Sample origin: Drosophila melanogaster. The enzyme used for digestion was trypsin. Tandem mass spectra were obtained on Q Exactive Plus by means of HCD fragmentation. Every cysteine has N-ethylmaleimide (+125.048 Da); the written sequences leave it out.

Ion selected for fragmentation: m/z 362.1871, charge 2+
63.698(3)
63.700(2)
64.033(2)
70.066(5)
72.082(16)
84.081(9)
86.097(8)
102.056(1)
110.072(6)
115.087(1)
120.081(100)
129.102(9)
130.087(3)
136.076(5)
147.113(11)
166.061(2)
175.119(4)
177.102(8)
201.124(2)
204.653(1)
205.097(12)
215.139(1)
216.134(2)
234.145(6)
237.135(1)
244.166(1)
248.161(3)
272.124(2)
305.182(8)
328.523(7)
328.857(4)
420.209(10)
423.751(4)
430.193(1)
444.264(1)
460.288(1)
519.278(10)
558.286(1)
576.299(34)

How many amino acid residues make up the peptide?
7 residues in total.

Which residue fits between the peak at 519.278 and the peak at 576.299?
The step is 57.021; glycine (G) has residue mass 57.021 and matches it.

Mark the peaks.
147.113 y1 +K, 234.145 y2 +S, 305.182 y3 +A, 420.209 y4 +D, 519.278 y5 +V, 576.299 y6 +G, 205.097 b2 +FG, 129.102 y1-H2O, 130.087 y1-NH3, 216.134 y2-H2O, 558.286 y6-H2O, 177.102 a2, 272.124 internal GVD, 72.082 Imm-V, 84.081 Imm-K-NH3, 120.081 Imm-F

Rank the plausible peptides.
FGVDASK, near certain

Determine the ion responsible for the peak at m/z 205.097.
m/z: 205.097 | Ion: b2 | Description: the first 2 residues (FG), charge 1+

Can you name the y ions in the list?
y1, y2, y3, y4, y5 and y6.